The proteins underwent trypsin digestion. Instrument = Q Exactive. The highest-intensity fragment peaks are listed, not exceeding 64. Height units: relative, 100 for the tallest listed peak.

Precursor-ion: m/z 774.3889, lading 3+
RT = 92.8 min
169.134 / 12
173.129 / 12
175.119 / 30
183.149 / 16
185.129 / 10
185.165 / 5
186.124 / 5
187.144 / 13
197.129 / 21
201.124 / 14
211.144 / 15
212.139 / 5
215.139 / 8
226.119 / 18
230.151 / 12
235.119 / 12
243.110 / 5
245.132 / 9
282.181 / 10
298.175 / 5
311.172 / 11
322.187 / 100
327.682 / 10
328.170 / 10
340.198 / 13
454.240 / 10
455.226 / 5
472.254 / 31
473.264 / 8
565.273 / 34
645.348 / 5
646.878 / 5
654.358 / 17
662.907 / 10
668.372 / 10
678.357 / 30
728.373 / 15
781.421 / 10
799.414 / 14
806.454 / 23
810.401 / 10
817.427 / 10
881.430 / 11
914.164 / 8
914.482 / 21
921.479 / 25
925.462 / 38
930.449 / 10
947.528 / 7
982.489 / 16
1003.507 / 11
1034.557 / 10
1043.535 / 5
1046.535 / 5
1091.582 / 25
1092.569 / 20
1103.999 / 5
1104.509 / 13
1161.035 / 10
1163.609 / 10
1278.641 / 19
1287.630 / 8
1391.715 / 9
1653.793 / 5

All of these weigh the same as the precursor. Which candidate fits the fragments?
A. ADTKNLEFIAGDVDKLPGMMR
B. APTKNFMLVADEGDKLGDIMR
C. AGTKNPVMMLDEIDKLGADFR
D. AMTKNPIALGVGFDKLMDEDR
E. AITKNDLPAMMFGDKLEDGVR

C fits best. Matching the b and y ions to the spectrum gives 3 for A, 1 for B, 19 for C, 1 for D and 2 for E.

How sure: strong, 90%
Peaks accounted for: internal-PV-CO (169.134) | y1 (175.119) | internal-PV (197.129) | internal-TK-H2O (212.139) | internal-TK (230.151) | internal-ML (245.132) | internal-NPV (311.172) | y2 (322.187) | internal-PVM (328.170) | b4-H2O (340.198) | b5-H2O (454.240) | b5-NH3 (455.226) | b5 (472.254) | y5 (565.273) | b7 (668.372) | y6 (678.357) | b8 (799.414) | y7 (806.454) | y8 (921.479) | y16²⁺ (925.462) | b9 (930.449) | y17²⁺ (982.489) | y9 (1034.557) | b10 (1043.535) | y18²⁺ (1046.535) | y10 (1163.609) | y11 (1278.641) | y12 (1391.715) | y14 (1653.793)